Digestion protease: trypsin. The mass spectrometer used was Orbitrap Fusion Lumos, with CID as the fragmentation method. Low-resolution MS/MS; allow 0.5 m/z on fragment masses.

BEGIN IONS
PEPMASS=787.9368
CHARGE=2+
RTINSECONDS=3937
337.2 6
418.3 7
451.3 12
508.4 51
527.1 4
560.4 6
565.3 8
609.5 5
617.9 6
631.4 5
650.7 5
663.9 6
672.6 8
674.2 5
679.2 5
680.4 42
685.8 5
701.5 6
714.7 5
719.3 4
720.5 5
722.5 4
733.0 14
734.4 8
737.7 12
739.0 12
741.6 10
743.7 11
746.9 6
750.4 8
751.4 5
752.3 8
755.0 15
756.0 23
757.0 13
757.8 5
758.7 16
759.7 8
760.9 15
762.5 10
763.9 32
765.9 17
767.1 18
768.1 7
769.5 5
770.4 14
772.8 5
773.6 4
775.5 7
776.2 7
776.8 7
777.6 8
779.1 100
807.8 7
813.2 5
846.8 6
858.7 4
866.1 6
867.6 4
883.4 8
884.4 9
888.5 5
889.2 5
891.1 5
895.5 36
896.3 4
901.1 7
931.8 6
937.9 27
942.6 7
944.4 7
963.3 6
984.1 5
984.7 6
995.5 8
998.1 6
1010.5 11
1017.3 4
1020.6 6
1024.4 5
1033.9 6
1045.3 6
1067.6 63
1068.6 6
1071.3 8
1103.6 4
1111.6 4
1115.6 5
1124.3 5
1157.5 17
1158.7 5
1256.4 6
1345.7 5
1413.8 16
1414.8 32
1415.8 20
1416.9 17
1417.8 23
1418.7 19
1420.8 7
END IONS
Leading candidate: [TMTpro]-LFDTNGDGK[TMTpro], probable
Monoisotopic mass: 1573.8597 Da
Intensity explained: 32%
Backbone bonds with an ion: 5 of 8
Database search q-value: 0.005
Assigned peaks: b1 418.3; y1 451.3; y2 508.4; b2 565.3; y4 or b3 680.4; prec-H2O++ 779.1; y6 895.5; y7 1010.5; b7 1067.6; b7 isotope 1068.6; y8 1157.5; y8 isotope 1158.7